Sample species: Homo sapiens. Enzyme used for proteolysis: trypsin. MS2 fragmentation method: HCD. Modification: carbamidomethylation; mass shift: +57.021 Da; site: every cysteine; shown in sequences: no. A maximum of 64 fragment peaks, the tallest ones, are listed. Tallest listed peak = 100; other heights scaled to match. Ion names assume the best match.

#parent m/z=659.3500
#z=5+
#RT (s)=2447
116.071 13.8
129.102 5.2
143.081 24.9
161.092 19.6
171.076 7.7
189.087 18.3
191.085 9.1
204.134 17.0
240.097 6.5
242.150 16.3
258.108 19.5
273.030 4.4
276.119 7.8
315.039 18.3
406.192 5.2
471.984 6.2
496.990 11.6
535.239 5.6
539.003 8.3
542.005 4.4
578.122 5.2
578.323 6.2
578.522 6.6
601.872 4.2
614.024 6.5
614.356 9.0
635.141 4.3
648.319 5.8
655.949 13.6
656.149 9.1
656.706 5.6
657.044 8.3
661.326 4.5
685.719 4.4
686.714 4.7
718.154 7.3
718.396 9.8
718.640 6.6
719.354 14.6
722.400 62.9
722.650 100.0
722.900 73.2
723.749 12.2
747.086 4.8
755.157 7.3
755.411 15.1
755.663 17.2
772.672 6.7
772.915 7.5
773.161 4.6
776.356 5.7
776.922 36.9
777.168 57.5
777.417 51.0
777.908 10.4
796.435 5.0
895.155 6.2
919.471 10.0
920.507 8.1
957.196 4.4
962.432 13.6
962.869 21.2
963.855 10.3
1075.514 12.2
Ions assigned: y2 = 204.134 | y4 = 406.192 | y5 = 535.239 | y6 = 648.319 | y7 = 719.354 | y9 = 919.471 | y26^3+ = 962.869 | b2 = 189.087 | b3 = 276.119 | y1-H2O = 129.102 | b2-H2O = 171.076 | b3-H2O = 258.108 | a2 = 161.092 | precursor-NH3^5+ = 655.949 | precursor-NH3^5+ isotope = 656.149
Proposed sequence: STSMPQLGERSGVIRVKQYKQSLAIESDGK
Probability: 90%
PTMs: none
Chemical formula: C140H238N42O47S
Calculated mass: 3291.7245 Da
Mass error: -3.3 ppm
Cleavages seen: 9 of 29
Source protein: Phosphatidylcholine transfer protein (PCTP, Q9UKL6)
Location: 137-166
Protein's organism: Homo sapiens
Observed mass: 3291.714 Da